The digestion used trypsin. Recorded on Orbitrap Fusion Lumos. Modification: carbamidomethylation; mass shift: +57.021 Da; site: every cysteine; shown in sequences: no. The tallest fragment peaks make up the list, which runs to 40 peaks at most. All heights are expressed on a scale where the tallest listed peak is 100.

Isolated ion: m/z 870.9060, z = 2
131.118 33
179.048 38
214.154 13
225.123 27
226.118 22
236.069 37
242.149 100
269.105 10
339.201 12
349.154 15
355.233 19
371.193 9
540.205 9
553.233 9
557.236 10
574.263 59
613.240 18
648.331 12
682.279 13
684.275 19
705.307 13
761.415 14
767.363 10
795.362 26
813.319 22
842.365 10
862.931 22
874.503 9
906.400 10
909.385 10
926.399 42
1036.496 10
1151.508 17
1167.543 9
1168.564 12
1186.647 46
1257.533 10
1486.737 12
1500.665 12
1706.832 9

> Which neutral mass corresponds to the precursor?
1739.797 Da, the result of (m/z minus 1.00728) times 2.

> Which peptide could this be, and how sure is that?
IQLEASEQHMPQLGC
Assignment confidence: very strong, 99%

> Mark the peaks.
y1 179.048, a2 214.154, b2-NH3 225.123, internal PQ 226.118, y2 236.069, b2 242.149, internal HM 269.105, internal PQL 339.201, y3 349.154, b3 355.233, internal QLE 371.193, y5-NH3 557.236, y5 574.263, y6 705.307, y7 842.365, b9 1036.496, b10 1167.543, y11 1257.533

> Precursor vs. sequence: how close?
Calculation gives m/z 870.9058, hence an error of +0.2 ppm.

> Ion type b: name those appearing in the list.
b2, b3, b9 and b10.

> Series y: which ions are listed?
y1, y2, y3, y5, y6, y7 and y11.